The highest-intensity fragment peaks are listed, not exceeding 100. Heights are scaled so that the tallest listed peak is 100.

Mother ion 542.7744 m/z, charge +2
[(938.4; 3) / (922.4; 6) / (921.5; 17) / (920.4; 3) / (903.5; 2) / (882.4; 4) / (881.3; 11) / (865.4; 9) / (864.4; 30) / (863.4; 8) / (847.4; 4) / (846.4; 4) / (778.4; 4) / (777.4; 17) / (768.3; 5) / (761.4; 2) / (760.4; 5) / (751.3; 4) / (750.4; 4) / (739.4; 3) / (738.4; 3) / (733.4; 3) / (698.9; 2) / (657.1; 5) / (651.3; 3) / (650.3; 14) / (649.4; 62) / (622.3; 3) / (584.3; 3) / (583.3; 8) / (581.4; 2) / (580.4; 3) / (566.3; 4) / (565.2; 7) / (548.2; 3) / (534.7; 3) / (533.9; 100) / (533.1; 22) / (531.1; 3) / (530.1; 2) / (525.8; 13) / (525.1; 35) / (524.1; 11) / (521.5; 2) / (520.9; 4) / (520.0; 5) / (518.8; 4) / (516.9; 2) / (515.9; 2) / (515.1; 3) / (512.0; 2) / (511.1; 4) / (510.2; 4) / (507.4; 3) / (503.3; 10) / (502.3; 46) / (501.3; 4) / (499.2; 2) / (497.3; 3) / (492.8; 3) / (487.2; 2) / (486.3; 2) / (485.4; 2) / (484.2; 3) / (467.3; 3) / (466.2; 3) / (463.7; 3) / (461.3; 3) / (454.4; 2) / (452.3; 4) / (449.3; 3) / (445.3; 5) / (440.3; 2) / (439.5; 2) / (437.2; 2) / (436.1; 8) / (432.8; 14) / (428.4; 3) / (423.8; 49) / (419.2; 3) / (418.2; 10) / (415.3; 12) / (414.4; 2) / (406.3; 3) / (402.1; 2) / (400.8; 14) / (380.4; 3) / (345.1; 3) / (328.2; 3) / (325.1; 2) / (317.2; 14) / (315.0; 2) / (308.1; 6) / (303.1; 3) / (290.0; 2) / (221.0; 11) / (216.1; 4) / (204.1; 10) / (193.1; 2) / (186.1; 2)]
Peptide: YGSQFGQLGK
ID confidence: 99%
Molecular formula: C49H73N13O15; Precursor error: -0.6 ppm; Matched intensity: 66%; Cleavages seen: 9 of 9; Neutral mass: 1083.534 Da; Order not fixed by the main ion series: none
Interpreted peaks:
533.9 parent-H2O^2+
649.4 y_6
423.8 y_8-H2O^2+
502.3 y_5
864.4 y_8
777.4 y_7
921.5 y_9
650.3 y_6 13C
432.8 y_8^2+
317.2 y_3
881.3 b_8
221.0 b_2
204.1 y_2
503.3 y_5 13C
418.2 b_4-H2O
865.4 y_8 13C
583.3 b_5
436.1 b_4
863.4 b_8-H2O
565.2 b_5-H2O
308.1 b_3
922.4 y_9 13C
768.3 b_7
445.3 y_4
882.4 b_8 13C
847.4 y_8-NH3
778.4 y_7 13C
751.3 b_7-NH3
846.4 y_8-H2O
750.4 b_7-H2O
920.4 b_9-H2O
938.4 b_9
584.3 b_5 13C
622.3 b_6-H2O
903.5 y_9-H2O
193.1 a_2
437.2 b_4 13C
186.1 y_2-H2O

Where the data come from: Protein digestion was performed with trypsin. For these measurements the instrument was LTQ Orbitrap Velos and fragmentation was done by CID. Expect fragment mass errors of up to 0.5 m/z.